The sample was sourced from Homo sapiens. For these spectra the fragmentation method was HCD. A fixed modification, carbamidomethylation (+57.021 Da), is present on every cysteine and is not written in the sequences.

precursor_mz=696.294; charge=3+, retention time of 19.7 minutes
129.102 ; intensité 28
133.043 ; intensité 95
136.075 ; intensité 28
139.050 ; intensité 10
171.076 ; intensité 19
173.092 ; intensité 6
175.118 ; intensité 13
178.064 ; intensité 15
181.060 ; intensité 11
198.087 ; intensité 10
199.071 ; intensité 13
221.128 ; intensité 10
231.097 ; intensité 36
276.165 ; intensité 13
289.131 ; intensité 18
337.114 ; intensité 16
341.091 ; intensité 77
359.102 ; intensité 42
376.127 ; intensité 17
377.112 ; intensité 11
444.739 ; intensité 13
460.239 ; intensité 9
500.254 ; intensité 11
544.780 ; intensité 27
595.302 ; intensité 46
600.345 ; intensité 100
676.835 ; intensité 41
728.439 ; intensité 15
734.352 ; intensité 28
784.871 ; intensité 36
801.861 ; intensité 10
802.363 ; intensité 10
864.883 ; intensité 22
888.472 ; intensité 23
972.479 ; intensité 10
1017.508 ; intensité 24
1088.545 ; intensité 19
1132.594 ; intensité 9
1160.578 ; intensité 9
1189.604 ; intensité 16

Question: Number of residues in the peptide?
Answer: 17 amino acid residues.

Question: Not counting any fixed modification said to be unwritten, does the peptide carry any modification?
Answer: Yes, record cyclisation to pyroglutamate on the N-terminus.

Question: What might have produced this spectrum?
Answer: (pyro)-QSCCTDYTAECKPQVTR
Est. probability: 99%

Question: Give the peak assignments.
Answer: 175.118 (y1) | 276.165 (y2) | 600.345 (y5) | 728.439 (y6) | 888.472 (y7) | 444.739 (y7^2) | 1017.508 (y8) | 1088.545 (y9) | 544.780 (y9^2) | 1189.604 (y10) | 595.302 (y10^2) | 676.835 (y11^2) | 734.352 (y12^2) | 784.871 (y13^2) | 864.883 (y14^2) | 199.071 (b2) | 359.102 (b3) | 500.254 (y8-H2O^2) | 181.060 (b2-H2O) | 341.091 (b3-H2O) | 171.076 (a2) | 173.092 (internal-TA) | 289.131 (internal-CK) | 377.112 (internal-CTD) | 133.043 (C(cam) immonium) | 136.075 (Y immonium)